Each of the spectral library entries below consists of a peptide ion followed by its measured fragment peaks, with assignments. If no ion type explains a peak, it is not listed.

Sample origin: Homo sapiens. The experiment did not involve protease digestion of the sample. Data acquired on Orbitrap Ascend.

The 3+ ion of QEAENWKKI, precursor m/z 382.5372
132.102 105 y1
159.092 524 immonium W
240.098 260 b2-H2O
241.082 250 b2-NH3
243.170 86 y2-NH3
260.197 395 y2
311.135 241 b3-H2O
388.293 245 y3
409.233 153 y6++
440.179 208 b4-H2O
554.220 204 b5-H2O
574.373 206 y4
688.418 216 y5
740.301 169 b6-H2O
799.445 491 y6-H2O
888.492 701 y7
997.481 238 b8-NH3
999.527 314 y8-H2O
1014.502 999 b8
How sure: confident, 99%

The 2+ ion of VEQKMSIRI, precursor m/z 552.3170
201.124 66 a2
229.119 60 b2
288.203 16 y2
357.177 27 b3
401.288 21 y3
429.748 64 y7-NH3++
438.261 59 y7++
486.769 20 b8++
488.320 75 y4
502.786 17 y8++
619.361 174 y5
747.455 133 y6
875.515 175 y7
986.546 75 y8-H2O
1103.628 999 p
How sure: confident, 99%